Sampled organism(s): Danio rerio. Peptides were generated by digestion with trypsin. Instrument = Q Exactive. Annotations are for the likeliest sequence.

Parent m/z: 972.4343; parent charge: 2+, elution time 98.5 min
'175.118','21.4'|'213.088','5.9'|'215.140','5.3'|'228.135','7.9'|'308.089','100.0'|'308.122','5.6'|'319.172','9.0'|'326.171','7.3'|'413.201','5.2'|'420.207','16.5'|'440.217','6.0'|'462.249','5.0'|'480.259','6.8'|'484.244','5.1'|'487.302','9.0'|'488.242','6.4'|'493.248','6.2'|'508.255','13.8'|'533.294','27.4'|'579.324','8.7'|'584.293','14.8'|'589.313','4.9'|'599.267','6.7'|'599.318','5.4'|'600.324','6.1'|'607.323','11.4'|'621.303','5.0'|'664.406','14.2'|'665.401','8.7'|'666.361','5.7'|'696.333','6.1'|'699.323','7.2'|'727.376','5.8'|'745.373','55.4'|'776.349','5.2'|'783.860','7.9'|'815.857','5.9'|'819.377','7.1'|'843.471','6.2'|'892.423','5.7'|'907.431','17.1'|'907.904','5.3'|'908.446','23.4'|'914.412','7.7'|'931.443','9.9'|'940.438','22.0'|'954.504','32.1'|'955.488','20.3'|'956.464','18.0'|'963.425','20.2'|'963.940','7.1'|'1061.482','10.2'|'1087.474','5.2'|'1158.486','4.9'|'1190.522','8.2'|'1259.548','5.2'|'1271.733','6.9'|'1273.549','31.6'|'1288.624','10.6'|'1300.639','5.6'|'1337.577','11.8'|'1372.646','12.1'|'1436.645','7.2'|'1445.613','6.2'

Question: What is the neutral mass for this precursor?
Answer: Neutral mass = 2 × (m/z − 1.00728) = 1942.854 Da.

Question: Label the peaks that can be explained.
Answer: y1 +R = 175.118, y3 +GS = 319.172, y5 +QH = 584.293, y6 +D = 699.323, y8 +SQ = 914.412, y9 +F = 1061.482, y10 +E = 1190.522, y11 +M[+15.9949] = 1337.577, y12 +V = 1436.645, y14^2 +GH = 815.857, y16^2 +IA = 907.904, b5 = 508.255, b6 +V = 607.323, y14-64^2 = 783.860, b6-18 = 589.313, a2 = 215.140, a5 = 480.259, a6 = 579.324, p-64^2 = 940.438, p-18^2 = 963.425, p-17^2 = 963.940

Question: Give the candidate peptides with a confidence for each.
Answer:
* EIAGHVM[+15.9949]EFSQDQHGSR: almost certain, 99%

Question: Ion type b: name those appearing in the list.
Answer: b5 and b6.

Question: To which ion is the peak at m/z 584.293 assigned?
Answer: m/z 584.293, ion y5, the last 5 residues (QHGSR), charge 1+.

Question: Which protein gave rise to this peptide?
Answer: Pumilio homolog 1 (pum1, S6B5C2), residues 812 to 828.

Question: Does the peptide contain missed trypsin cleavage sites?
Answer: No.